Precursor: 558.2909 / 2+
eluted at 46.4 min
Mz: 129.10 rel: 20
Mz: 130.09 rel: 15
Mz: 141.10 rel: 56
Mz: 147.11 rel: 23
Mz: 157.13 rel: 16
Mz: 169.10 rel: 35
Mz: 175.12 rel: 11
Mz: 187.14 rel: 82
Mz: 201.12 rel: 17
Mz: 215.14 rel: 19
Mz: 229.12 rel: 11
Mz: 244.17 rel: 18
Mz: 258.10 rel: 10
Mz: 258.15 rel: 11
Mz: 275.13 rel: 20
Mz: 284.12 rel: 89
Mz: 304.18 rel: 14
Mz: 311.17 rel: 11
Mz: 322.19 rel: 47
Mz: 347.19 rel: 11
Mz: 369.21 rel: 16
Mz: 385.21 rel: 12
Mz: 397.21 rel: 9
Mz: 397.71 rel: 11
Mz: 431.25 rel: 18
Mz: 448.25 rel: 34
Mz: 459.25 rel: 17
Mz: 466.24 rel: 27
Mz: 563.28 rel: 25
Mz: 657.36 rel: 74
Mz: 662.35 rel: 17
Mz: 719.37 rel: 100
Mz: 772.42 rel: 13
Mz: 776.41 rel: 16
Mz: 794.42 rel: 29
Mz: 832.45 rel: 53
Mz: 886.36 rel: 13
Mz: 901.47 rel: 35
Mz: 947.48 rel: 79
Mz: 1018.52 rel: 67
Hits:
* PADLGVDVSSR - 0.99
Mods: none
Calculated mass: 1114.5619 Da
Mass error: +4.8 ppm
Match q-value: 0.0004
Protein: Electron transfer flavoprotein subunit beta (etfb, Q7ZV76)
Protein's organism: Danio rerio
Observed mass: 1114.567 Da
Residues whose order the peaks leave open: V8-S10
Peaks accounted for: y1 at 175.12; y4 at 448.25; y5 at 563.28; y6 at 662.35; y7 at 719.37; y8 at 832.45; y9 at 947.48; y10 at 1018.52; b2 at 169.10; b3 at 284.12; b4 at 397.21; a2 at 141.10; a4 at 369.21; DL-CO internal at 201.12; DL internal at 229.12; DLGV internal at 385.21

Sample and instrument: The sample was prepared from Danio rerio. The study asks how the germline-specific cap-binding protein eIF4E1b stores and represses maternal mRNAs in zebrafish. Interaction partners were identified by anti-GFP immunoprecipitation with mass spectrometry from oocytes and embryos expressing GFP-tagged eIF4E1b or eIF4E1c, with wild-type lysates as bead controls. TMT proteomics of embryo stages and proteomics of mutant gonads were also performed. The protein sample was treated with trypsin for digestion. Fragmentation: HCD.